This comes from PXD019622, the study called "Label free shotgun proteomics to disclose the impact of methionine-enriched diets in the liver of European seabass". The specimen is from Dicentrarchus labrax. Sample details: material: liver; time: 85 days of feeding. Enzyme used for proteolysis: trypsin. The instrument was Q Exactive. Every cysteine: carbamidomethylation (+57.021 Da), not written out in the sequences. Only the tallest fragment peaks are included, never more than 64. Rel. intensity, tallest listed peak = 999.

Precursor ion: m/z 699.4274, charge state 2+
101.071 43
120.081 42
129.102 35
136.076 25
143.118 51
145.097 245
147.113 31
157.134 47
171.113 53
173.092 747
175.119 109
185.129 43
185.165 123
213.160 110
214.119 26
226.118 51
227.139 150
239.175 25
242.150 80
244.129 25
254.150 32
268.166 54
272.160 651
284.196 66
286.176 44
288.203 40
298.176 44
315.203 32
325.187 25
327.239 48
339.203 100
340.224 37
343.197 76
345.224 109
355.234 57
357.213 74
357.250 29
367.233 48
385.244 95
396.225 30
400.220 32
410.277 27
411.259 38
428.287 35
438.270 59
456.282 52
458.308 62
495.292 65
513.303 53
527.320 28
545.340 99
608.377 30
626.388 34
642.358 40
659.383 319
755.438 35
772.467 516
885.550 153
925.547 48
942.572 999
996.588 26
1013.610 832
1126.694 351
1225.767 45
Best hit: TAVLAGLLNSLGLR 0.99
Modifications: none | Formula: C62H112N18O18 | Precursor error: +0.0 ppm | Share of listed intensity explained: 85% | Cleavages seen: 12 of 13 | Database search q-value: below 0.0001 | Organism: Dicentrarchus labrax | Observed mass: 1396.840 Da
Explained peaks: 942.572 [y9], 1013.610 [y10], 173.092 [b2], 272.160 [b3], 772.467 [y7], 1126.694 [y11], 659.383 [y6], 145.097 [a2], 885.550 [y8], 185.165 [int VL-CO], 213.160 [int VL], 175.119 [y1], 345.224 [y3], 545.340 [y5], 385.244 [b4], 242.150 [int LAG], 284.196 [int AVL], 495.292 [b6-H2O], 458.308 [y4], 438.270 [b5-H2O], 355.234 [int AVLA], 513.303 [b6], 171.113 [int AV], 456.282 [b5], 143.118 [int AV-CO], 367.233 [b4-H2O], 925.547 [y9-NH3], 157.134 [int LA-CO], 1225.767 [y12], 185.129 [int LA], 642.358 [y6-NH3], 288.203 [y2], 755.438 [y7-NH3], 428.287 [a5], 626.388 [b7], 254.150 [b3-H2O], 608.377 [b7-H2O], 357.250 [a4], 996.588 [y10-NH3]